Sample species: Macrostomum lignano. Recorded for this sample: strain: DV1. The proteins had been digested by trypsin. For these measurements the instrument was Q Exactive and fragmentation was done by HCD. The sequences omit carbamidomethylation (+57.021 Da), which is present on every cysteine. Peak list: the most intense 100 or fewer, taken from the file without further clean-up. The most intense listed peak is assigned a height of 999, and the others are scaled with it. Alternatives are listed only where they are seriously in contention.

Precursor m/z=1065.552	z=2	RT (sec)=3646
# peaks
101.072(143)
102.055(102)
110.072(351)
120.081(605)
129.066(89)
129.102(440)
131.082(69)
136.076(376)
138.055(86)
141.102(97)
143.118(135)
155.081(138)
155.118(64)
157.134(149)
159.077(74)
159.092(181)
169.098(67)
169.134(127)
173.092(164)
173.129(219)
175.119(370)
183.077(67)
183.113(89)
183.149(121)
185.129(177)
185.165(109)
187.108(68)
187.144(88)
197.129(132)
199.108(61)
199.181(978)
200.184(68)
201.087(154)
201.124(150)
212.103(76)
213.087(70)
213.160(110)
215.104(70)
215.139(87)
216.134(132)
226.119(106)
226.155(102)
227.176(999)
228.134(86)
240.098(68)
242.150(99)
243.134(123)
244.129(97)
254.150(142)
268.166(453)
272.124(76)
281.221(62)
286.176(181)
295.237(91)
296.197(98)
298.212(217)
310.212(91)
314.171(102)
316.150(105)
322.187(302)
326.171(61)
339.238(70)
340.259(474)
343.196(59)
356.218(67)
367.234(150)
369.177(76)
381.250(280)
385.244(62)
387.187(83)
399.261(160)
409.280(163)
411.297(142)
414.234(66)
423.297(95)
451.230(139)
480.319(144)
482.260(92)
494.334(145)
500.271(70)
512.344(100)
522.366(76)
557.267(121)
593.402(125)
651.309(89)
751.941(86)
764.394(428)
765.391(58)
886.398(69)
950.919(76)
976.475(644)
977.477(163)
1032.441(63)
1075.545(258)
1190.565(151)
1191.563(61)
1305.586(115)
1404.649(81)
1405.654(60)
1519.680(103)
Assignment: LLLATVDVDDVPDLAEEFR
Est. probability: 0.99
Modified residues: none | Molecular formula: C95H152N22O33 | Calculated mass: 2129.0892 Da | Bond coverage: 15 of 18 | Precursor neutral mass: 2129.089 Da
Assignments:
102.06  imm. E
120.08  imm. F
175.12  y1
199.18  a2
200.18  a2 13C
227.18  b2
268.17  internal LAT-H2O
286.18  internal LAT
298.21  internal LLA
314.17  internal VDV
316.15  internal TVD
322.19  y2
326.17  internal PDL
340.26  b3
385.24  internal LATV
387.19  internal ATVD
399.26  internal LLAT
411.30  b4
451.23  y3
494.33  b5-H2O
512.34  b5
593.40  b6-H2O
651.31  y5
764.39  y6
765.39  y6 13C
976.48  y8
977.48  y8 13C
1075.55  y9
1190.57  y10
1191.56  y10 13C
1305.59  y11
1404.65  y12
1405.65  y12 13C
1519.68  y13